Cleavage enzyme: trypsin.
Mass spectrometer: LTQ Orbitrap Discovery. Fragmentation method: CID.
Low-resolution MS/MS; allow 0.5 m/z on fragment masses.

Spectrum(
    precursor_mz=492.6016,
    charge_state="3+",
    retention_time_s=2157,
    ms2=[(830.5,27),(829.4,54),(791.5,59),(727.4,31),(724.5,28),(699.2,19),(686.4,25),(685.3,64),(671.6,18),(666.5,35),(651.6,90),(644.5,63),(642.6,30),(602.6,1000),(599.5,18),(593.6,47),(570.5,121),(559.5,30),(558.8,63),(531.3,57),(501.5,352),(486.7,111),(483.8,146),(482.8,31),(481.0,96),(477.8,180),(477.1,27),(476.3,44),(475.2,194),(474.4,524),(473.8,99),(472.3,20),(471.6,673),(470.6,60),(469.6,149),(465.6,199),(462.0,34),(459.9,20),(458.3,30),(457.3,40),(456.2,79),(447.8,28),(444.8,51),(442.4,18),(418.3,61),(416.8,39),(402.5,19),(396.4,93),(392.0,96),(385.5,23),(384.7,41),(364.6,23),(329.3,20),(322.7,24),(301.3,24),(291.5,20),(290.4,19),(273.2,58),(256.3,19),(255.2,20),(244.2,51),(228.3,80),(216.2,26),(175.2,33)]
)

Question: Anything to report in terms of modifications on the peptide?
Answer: Yes - carbamidomethylation on the N-terminus and oxidation on M7.

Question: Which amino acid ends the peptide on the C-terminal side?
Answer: Arginine (R)

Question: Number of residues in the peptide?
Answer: 12 residues long.

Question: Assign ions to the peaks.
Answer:
m/z 175.2: y1
m/z 273.2: b2
m/z 396.4: y6^2 or b10^3
m/z 416.8: b7^2
m/z 418.3: y3
m/z 486.7: parent-H2O^3
m/z 501.5: y8^2
m/z 531.3: y4
m/z 558.8: y9^2
m/z 602.6: y10^2
m/z 644.5: y5
m/z 651.6: b11^2
m/z 666.5: y11^2
m/z 685.3: b6
m/z 686.4: b6 iso1
m/z 791.5: y6

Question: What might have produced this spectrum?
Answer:
1) [+57.0215]-SKSDPIM[+15.9949]LLKDR (0.85)
2) another sequence or form (0.15)

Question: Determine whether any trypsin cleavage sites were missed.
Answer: 2, C-terminal to K2 and K10.

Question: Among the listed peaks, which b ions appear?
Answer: b2, b6, b7 and b11.